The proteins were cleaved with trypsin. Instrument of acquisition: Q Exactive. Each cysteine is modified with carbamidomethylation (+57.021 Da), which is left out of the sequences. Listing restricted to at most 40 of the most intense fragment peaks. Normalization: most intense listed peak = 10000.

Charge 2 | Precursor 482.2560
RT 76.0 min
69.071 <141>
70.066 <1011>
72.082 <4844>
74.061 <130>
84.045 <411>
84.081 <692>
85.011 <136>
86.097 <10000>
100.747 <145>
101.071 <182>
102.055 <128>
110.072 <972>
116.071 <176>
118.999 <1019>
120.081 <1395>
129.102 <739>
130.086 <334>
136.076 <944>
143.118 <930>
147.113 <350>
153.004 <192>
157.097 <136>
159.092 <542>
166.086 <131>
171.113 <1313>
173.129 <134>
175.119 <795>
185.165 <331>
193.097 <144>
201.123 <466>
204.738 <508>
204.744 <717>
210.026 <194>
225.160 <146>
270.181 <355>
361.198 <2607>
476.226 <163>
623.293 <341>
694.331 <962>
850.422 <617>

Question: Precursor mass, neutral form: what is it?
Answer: By the relation M = (m/z − 1.00728) × 2, M is 962.497 Da.

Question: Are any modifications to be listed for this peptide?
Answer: No reportable modification.

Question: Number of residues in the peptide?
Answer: It contains 8 residues.

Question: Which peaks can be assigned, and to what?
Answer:
86.10 → immonium L/I
72.08 → immonium V
361.20 → y2
120.08 → immonium F
171.11 → b2
694.33 → y5
143.12 → a2
175.12 → y1
129.10 → internal GV-CO
850.42 → y7
159.09 → immonium W
270.18 → b3
623.29 → y4
476.23 → y3
157.10 → internal GV

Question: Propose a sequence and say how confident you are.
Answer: LGVAFDWR
Conf.: 99%

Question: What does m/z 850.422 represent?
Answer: The peak at m/z 850.422 is y7: the last 7 residues (GVAFDWR), charge 1+.

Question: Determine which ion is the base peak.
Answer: At m/z 86.097: immonium L/I, corresponding to the immonium ion of leucine or isoleucine.